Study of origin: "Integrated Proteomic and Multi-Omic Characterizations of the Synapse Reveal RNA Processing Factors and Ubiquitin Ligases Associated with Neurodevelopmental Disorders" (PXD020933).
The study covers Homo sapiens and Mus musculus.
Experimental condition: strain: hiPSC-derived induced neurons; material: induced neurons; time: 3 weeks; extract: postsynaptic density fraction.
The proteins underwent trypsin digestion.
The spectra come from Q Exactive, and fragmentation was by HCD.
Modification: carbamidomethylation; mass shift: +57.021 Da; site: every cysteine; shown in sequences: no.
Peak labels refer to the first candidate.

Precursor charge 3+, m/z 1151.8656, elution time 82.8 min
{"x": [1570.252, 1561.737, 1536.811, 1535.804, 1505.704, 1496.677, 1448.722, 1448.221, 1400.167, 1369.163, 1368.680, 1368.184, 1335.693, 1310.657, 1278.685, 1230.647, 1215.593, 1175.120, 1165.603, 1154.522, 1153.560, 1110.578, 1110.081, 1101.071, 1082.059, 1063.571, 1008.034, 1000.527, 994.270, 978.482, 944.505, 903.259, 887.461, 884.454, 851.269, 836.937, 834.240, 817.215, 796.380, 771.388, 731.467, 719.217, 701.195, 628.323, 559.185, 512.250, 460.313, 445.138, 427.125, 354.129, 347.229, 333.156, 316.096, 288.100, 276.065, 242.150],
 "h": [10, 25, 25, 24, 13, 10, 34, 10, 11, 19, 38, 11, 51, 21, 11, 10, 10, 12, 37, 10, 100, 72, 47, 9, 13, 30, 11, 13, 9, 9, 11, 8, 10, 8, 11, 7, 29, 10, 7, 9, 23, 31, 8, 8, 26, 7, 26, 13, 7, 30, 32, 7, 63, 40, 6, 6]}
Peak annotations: internal LQ 242.150; internal CD 276.065; a2 288.100; b2 316.096; internal QGF 333.156; y3 347.229; b3-H2O 427.125; b3 445.138; y4 460.313; b4 559.185; b5-H2O 701.195; b5 719.217; y7 731.467; b6-NH3 817.215; b6 834.240; y18 2+ 836.937; y19 2+ 887.461; b7 994.270; y21 2+ 1008.034; y11 1063.571; y23-H2O 2+ 1101.071; y23 2+ 1110.081; y23 2+ M+1 1110.578; y24-NH3 2+ 1165.603; y25 2+ 1230.647; y14 1278.685; y26 2+ 1310.657; y15 1335.693; y27 2+ 1368.184; y17 1535.804; y17 M+1 1536.811
Top candidate: (+26)-ECENCDCLQGFQLTHSLGGGTGSGMGTLLISK, 90%
PTMs: an acetaldehyde adduct on the N-terminus | Share of listed intensity explained: 62% | Cleavages seen: 17 of 31 | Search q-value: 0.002 | Neutral mass: 3452.575 Da